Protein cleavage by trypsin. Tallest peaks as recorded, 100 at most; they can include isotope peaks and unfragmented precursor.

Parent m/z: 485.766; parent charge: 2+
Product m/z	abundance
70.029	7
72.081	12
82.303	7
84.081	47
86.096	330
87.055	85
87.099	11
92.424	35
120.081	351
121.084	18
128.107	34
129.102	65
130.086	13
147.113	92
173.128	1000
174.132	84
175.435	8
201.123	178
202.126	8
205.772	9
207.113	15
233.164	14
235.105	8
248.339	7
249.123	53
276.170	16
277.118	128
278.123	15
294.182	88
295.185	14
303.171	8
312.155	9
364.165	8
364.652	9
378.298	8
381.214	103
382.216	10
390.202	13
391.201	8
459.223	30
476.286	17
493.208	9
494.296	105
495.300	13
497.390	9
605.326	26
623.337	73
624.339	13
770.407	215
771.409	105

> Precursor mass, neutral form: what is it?
In daltons, 969.517, from (m/z − 1.00728) × 2.

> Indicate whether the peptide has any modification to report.
Modifications to report: none.

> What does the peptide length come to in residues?
Its length is 8 residues.

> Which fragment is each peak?
84.081 = imm. K-NH3 | 86.096 = imm. L/I | 87.099 = imm. L/I isotope | 120.081 = imm. F | 121.084 = imm. F isotope | 129.102 = y1-H2O+ | 130.086 = y1-NH3+ | 147.113 = y1+ | 173.128 = a2+ | 174.132 = a2+ isotope | 201.123 = b2+ | 202.126 = b2+ isotope | 207.113 = int. SF-CO | 235.105 = int. SF | 249.123 = int. FE-CO | 276.170 = y2-H2O+ | 277.118 = int. FE | 278.123 = int. FE isotope | 294.182 = y2+ | 295.185 = y2+ isotope | 303.171 = y5-H2O++ | 381.214 = y3+ | 382.216 = y3+ isotope | 390.202 = int. LFE | 459.223 = b4-H2O+ | 476.286 = y4-H2O+ | 494.296 = y4+ | 495.300 = y4+ isotope | 605.326 = y5-H2O+ | 623.337 = y5+ | 624.339 = y5+ isotope | 770.407 = y6+ | 771.409 = y6+ isotope

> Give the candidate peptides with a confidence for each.
* SLFELSFK [99%]

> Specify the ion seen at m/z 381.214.
At m/z 381.214 the ion is y3+, which denotes the last 3 residues (SFK), charge 1+.

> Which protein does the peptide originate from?
mannose-1-phosphate guanylyltransferase (EGV97_00425, A0A3N5D2E8, Helicobacter pylori), residues 36 to 43 (not unique: other genes encoding it, 31).

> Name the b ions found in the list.
b2.

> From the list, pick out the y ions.
y1, y2, y3, y4, y5 and y6.